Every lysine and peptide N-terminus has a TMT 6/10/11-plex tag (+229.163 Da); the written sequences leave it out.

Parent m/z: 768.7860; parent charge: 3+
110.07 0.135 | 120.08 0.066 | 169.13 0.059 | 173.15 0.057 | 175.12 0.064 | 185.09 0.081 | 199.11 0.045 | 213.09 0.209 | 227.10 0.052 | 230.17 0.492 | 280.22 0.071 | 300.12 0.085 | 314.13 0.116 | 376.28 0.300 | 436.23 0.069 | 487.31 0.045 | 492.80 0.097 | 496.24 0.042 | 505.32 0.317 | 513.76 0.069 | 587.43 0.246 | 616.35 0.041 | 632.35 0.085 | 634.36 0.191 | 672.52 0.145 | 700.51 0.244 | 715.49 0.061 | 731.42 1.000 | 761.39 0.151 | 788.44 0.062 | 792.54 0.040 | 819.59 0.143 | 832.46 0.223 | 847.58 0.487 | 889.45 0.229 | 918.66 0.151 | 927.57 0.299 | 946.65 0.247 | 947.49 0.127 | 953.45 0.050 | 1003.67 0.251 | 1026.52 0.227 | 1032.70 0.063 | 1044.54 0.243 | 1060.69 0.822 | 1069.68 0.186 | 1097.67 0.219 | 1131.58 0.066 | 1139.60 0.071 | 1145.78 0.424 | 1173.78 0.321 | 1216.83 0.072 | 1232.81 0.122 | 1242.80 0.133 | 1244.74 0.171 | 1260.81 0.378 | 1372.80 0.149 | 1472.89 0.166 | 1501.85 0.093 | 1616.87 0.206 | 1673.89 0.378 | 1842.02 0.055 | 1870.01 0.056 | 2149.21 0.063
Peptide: KIFVGGLSPDTPEEK [99%]
Chemical formula: C97[13C]12H177N20[15N]3O30
Monoisotopic mass: 2303.3345 Da
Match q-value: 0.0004
Peak labels: 376.28 [y(1)], 505.32 [y(2)], 634.36 [y(3)], 731.42 [y(4)], 832.46 [y(5)], 947.49 [y(6)], 1044.54 [y(7)], 1131.58 [y(8)], 587.43 [b(1)], 700.51 [b(2)], 847.58 [b(3)], 946.65 [b(4)], 1003.67 [b(5)], 1060.69 [b(6)], 1173.78 [b(7)], 1260.81 [b(8)], 1472.89 [b(10)], 487.31 [y(2)-H2O], 616.35 [y(3)-H2O], 1242.80 [b(8)-H2O], 672.52 [a(2)], 819.59 [a(3)], 918.66 [a(4)], 1032.70 [a(6)], 1145.78 [a(7)], 1232.81 [a(8)], 185.09 [internal SP], 199.11 [internal TP], 213.09 [internal PD], 227.10 [internal PE], 300.12 [internal SPD], 314.13 [internal PDT], 120.08 [immonium F], 230.17 [tag ion]

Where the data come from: The sample derives from Canis lupus familiaris. Recorded for this sample: strain: MDCK-II. The protease used was trypsin. Instrument for these spectra: Orbitrap Fusion Lumos.